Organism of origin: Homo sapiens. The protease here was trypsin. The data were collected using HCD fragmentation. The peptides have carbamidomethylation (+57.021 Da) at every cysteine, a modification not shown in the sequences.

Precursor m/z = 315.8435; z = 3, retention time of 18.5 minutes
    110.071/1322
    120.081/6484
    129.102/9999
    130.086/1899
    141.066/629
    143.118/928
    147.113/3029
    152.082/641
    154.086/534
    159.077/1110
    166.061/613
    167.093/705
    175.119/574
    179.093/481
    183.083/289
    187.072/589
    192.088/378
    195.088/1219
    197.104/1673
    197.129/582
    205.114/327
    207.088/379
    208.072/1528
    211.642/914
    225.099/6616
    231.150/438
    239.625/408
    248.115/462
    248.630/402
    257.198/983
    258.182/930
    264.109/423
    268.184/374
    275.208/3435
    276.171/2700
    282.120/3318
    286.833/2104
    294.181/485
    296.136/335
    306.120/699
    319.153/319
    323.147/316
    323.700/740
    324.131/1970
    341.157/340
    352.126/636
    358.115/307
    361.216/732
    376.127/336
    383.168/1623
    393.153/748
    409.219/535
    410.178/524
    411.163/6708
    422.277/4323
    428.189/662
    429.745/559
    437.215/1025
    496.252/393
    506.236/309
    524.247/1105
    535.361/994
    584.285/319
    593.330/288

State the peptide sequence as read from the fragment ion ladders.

The precursor's neutral mass is 944.509 Da, given m/z 315.8435 and charge 3+.

y series, read from the C-terminus, beginning at water plus a proton (19.018):
y1 147.113: +128.095 = K
y2 275.208: +128.095 = K
y3 422.277: +147.069 = F
y4 535.361: +113.084 = L/I
From the final y ion to the whole peptide (MH+): 410.15 = a stretch that the mass alone does not identify

b ladder, starting at 1.007 for a proton, read from the N-terminus:
b2 225.099: +224.092 = a gap, perhaps H + S
b3 282.120: +57.021 = G
b4 411.163: +129.043 = E
b5 524.247: +113.084 = L/I
Gap from the last b ion to MH+ - H2O: 403.26 = a stretch that the mass alone does not identify

Together the steps give <224.092>GELFKK, with each open stretch written as its mass. Each L may be isoleucine.

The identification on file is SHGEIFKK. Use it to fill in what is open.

SH accounts for the 224.092 gap (calc. 224.091).
The peptide's calculated mass is 944.508 Da.

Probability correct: 99%
Peak annotations:
- imm(H), 110.071
- imm(F), 120.081
- y1-H2O, 129.102
- y1-NH3, 130.086
- y1, 147.113
- internal GE-CO, 159.077
- internal HG-CO, 167.093
- internal GE, 187.072
- internal HG, 195.088
- a2, 197.104
- b2-H2O, 207.088
- y3++, 211.642
- b2, 225.099
- y2-H2O, 257.198
- y2-NH3, 258.182
- b3-H2O, 264.109
- y4++, 268.184
- y2, 275.208
- internal FK, 276.171
- b3, 282.120
- y7+++, 286.833
- internal HGE-H2O, 306.120
- y5-H2O++, 323.700
- internal HGE, 324.131
- y6++, 361.216
- a4, 383.168
- b4-H2O, 393.153
- b4, 411.163
- y3, 422.277
- y7++, 429.745
- internal HGEI, 437.215
- a5, 496.252
- b5-H2O, 506.236
- b5, 524.247
- y4, 535.361